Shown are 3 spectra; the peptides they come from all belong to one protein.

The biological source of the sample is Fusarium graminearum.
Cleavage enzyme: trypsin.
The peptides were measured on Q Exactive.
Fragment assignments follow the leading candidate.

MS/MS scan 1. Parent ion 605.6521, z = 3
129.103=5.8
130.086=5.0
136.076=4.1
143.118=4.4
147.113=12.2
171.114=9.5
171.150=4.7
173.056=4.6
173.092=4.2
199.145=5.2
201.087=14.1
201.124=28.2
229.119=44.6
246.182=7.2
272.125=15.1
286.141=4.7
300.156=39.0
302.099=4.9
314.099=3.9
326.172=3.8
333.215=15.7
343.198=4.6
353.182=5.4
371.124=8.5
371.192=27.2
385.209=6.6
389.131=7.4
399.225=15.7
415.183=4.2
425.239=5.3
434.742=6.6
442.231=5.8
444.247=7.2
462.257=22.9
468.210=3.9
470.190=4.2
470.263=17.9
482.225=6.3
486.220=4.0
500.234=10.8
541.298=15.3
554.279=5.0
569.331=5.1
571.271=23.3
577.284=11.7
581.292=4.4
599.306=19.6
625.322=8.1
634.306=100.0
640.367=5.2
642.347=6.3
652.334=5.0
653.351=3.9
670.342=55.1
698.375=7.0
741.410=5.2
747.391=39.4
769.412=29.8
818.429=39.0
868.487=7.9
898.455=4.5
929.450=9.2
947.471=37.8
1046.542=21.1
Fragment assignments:
147.113 → y1
246.182 → y2
333.215 → y3
462.257 → y4
577.284 → y5
634.306 → y6
747.391 → y7
818.429 → y8
947.471 → y9
1046.542 → y10
229.119 → b2
300.156 → b3
399.225 → b4
470.263 → b5
599.306 → b6
670.342 → b7
769.412 → b8
868.487 → b9
129.103 → y1-H2O
130.086 → y1-NH3
444.247 → y4-H2O
581.292 → b6-H2O
652.334 → b7-H2O
201.124 → a2
642.347 → a7
143.118 → internal AV-CO
171.114 → internal AV
171.150 → internal VV-CO
173.056 → internal GD
173.092 → internal EA-CO
199.145 → internal VV
201.087 → internal EA
272.125 → internal AEA
286.141 → internal LGD
302.099 → internal GDE
371.192 → internal EAVA
389.131 → internal GDES
415.183 → internal LGDE
Hits:
  VEAVAEAVVEALGDESVK (0.99)

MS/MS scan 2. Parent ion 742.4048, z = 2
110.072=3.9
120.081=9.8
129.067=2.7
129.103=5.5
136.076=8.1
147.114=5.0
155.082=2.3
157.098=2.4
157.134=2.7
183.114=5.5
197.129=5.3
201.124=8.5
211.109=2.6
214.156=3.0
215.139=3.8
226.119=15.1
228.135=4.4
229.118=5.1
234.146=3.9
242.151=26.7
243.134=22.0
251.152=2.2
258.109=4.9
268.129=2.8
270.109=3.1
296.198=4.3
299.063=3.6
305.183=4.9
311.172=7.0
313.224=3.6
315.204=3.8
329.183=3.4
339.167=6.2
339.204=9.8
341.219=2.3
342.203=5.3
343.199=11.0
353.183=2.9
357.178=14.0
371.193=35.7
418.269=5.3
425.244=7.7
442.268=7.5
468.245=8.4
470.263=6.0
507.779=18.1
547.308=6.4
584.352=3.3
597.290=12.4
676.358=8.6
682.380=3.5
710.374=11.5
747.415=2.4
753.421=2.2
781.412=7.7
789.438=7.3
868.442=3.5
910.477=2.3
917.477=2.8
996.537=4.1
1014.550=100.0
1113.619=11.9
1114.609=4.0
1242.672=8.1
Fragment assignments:
147.114 → y1
234.146 → y2
305.183 → y3
418.269 → y4
547.308 → y5
676.358 → y6
789.438 → y7
1014.550 → y9
507.779 → y9^2+
1113.619 → y10
1242.672 → y11
129.067 → b2
242.151 → b3
371.193 → b4
470.263 → b5
129.103 → y1-H2O
996.537 → y9-H2O
353.183 → b4-H2O
214.156 → a3
343.199 → a4
442.268 → a5
197.129 → internal VP
201.124 → internal EV-CO
211.109 → internal EV-H2O
215.139 → internal IE-CO
226.119 → internal PQ
229.118 → internal EV
243.134 → internal IE
339.204 → internal PQI
342.203 → internal IEV
468.245 → internal PQIE
597.290 → internal PQIEE
710.374 → internal PQIEEL
Hits:
  GAIEVPQIEELASK (0.99)

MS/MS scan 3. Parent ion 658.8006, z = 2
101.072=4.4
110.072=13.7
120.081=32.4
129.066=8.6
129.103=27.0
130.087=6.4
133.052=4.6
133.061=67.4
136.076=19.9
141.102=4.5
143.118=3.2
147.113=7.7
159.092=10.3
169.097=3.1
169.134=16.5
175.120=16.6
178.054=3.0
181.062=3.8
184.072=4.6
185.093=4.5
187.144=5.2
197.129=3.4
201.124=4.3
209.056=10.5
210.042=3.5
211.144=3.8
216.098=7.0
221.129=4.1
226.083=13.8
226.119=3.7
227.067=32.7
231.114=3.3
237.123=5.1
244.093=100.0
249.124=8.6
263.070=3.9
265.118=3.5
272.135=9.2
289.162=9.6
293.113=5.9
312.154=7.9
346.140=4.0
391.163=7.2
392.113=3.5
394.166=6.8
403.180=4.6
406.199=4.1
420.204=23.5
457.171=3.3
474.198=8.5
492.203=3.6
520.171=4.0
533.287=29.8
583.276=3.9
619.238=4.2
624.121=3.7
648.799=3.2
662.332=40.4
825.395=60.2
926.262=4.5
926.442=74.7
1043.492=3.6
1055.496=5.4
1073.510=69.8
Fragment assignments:
175.120 → y1
289.162 → y2
420.204 → y3
533.287 → y4
662.332 → y5
825.395 → y6
926.442 → y7
1073.510 → y8
244.093 → b2
391.163 → b3
272.135 → y2-NH3
403.180 → y3-NH3
1055.496 → y8-H2O
226.083 → b2-H2O
227.067 → b2-NH3
474.198 → b4-H2O
216.098 → a2
221.129 → internal FT-CO
231.114 → internal FT-H2O
237.123 → internal TY-CO
249.124 → internal FT
265.118 → internal TY
293.113 → internal YE
406.199 → internal YEI
101.072 → immonium Q
120.081 → immonium F
136.076 → immonium Y
Hits:
  DQFTYEIMNR (0.99)

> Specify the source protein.
NAD-dependent epimerase/dehydratase domain-containing protein (FUG_LOCUS103947, A0A2H3FID5, Gibberella zeae).

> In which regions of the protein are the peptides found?
DQFTYEIMNR (137-146), VEAVAEAVVEALGDESVK (251-268), GAIEVPQIEELASK (269-282).

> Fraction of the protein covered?
covered=42; length=289 residues; coverage=15%